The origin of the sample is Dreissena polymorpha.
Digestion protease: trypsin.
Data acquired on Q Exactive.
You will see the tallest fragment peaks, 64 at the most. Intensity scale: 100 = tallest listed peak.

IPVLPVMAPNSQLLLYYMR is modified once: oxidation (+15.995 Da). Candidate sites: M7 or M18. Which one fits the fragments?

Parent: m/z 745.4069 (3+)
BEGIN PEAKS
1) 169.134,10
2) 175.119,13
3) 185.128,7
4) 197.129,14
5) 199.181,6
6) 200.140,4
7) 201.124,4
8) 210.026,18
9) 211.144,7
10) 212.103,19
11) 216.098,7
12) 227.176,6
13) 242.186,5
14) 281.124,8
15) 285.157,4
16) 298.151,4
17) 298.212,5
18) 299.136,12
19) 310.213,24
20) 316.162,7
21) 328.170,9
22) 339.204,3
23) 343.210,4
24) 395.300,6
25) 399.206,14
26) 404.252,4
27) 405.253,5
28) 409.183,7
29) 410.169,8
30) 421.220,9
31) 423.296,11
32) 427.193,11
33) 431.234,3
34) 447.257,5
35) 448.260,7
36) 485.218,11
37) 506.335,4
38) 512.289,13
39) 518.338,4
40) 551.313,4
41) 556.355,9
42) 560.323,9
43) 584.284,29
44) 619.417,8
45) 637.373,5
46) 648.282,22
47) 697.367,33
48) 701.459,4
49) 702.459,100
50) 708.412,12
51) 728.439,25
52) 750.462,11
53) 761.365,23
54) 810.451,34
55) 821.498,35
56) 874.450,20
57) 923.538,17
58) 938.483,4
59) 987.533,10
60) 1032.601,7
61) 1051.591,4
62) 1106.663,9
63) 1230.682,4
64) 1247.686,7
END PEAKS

M18 fits y(4) at 648.282, y(5) at 761.365 and b(8) at 821.498; the alternative, M7, fails to. Site assignment: M18 (IPVLPVMAPNSQLLLYYM(ox)R).

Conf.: firm, 99%
Peaks accounted for: {"b(8)": 821.498, "y(6)-CH4SO": 810.451, "y(5)-CH4SO": 697.367, "y(4)-CH4SO": 584.284, "b(3)": 310.213, "y(5)": 761.365, "y(4)": 648.282, "y(6)": 874.450, "y(7)-CH4SO": 923.538, "internal PVMA": 399.206, "y(1)": 175.119, "internal PNS": 299.136, "b(7)": 750.462, "y(3)": 485.218, "b(4)": 423.296, "internal PNSQ": 427.193, "y(7)": 987.533, "internal PVM": 328.170, "y(3)-CH4SO": 421.220, "b(6)": 619.417, "internal PNS-H2O": 281.124, "b(2)": 211.144, "b(12)": 1247.686, "b(10)": 1032.601, "a(4)": 395.300, "internal PVLPVM": 637.373, "internal PVLPV": 506.335, "y(8)-CH4SO": 1051.591}